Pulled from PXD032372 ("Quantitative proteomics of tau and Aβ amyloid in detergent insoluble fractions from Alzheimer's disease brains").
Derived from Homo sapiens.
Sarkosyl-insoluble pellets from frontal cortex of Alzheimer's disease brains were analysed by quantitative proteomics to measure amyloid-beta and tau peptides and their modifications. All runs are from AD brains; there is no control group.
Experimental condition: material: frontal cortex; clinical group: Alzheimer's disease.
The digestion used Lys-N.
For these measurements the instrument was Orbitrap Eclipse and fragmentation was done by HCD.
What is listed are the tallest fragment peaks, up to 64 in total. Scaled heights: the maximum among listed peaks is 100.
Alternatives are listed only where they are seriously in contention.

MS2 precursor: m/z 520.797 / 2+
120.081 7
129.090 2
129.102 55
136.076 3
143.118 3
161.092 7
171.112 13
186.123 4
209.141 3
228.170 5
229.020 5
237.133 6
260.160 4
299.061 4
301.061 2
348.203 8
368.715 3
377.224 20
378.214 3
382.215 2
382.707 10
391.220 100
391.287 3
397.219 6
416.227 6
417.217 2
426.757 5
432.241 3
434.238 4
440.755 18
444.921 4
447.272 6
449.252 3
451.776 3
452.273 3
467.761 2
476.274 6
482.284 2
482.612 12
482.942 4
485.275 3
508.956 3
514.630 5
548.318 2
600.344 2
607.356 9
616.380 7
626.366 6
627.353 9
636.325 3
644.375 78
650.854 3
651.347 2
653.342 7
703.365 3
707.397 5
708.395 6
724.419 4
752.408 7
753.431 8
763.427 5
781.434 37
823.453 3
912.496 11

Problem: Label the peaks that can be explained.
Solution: 391.220 [b7^2+] | 644.375 [b6] | 781.434 [b7] | 440.755 [b8^2+] | 171.112 [internal VA] | 912.496 [y9] | 382.707 [b7-NH3^2+] | 607.356 [y6] | 627.353 [b6-NH3] | 348.203 [internal PLH] | 161.092 [y2] | 120.081 [Imm-F] | 616.380 [a6] | 447.272 [internal PLHV] | 626.366 [b6-H2O] | 476.274 [b9^2+] | 708.395 [y7] | 397.219 [y4] | 237.133 [internal HV] | 416.227 [b4-H2O] | 763.427 [b7-H2O] | 260.160 [y3] | 434.238 [b4] | 186.123 [b2] | 143.118 [internal VA-CO] | 449.252 [internal TPLH] | 209.141 [internal HV-CO] | 432.241 [b8-NH3^2+] | 467.761 [b9-NH3^2+] | 382.215 [b7-H2O^2+] | 417.217 [b4-NH3]

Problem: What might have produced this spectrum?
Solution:
#1 KGFTPLHVAA | almost certain, 99%

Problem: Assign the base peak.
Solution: You are looking at b7^2+ at m/z 391.220, which corresponds to the first 7 residues (KGFTPLH), charge 2+.

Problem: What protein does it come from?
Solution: Serine/threonine-protein phosphatase 6 regulatory ankyrin repeat subunit C (ANKRD52, Q8NB46), residues 271 to 280 (shared; other genes: 3).

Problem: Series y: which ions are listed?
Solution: y2, y3, y4, y6, y7 and y9.

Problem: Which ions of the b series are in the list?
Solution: b2, b4, b6, b7, b8 and b9.